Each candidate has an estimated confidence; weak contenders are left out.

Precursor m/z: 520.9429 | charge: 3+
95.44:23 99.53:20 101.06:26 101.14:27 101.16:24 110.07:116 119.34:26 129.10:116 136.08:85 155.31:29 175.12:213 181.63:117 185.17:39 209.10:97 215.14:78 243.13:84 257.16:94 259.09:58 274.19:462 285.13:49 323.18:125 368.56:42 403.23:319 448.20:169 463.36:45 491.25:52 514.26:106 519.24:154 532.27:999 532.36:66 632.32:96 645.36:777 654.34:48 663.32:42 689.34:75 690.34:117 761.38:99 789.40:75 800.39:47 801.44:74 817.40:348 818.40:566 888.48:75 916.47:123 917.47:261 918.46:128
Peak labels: y1 +R (175.12) | y2 +V (274.19) | y3 +E (403.23) | y4 +E (532.27) | y5 +I (645.36) | y5 2+ (323.18) | y7 +GV (801.44) | b3 +YFH (448.20) | b4 +A (519.24) | b5 +L (632.32) | b6 +G (689.34) | b8 +AG (817.40) | b9 +V (916.47) | y2-NH3 (257.16) | y4-H2O (514.26) | a8 (789.40) | a9 (888.48) | internal HA (209.10) | internal IE-CO (215.14) | internal IE (243.13) | internal EE (259.09) | internal FH (285.13) | immonium H (110.07) | immonium Y (136.08)
Peptide: YFHALGAGVIEEVR
Assignment confidence: high
Competing matches: none
Modifications: none | Calculated mass: 1559.8096 Da | Precursor error: -1.8 ppm | Matched intensity: 71% | Backbone bonds with an ion: 11 of 13

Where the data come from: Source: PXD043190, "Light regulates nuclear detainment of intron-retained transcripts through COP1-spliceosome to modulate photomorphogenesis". Origin (species): Arabidopsis thaliana. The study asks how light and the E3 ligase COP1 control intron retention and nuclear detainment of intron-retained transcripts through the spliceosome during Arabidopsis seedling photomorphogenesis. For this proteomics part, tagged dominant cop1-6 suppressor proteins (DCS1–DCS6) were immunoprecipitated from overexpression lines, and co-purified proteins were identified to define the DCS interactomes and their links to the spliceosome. Immunoprecipitation of tagged DCS proteins, on-bead Lys-C/trypsin digestion, StageTip cleanup; Easy-nLC 1200 with a 35 cm C18 column, 75 min gradient; Orbitrap Eclipse DDA with HCD fragmentation and ion-trap MS2. Conditions of this sample: genotype: DCS3 overexpression (HA tag); treatment: immunoprecipitation bait DCS3 (HA tag). Digestion protease: trypsin. Note that fragmentation was by HCD.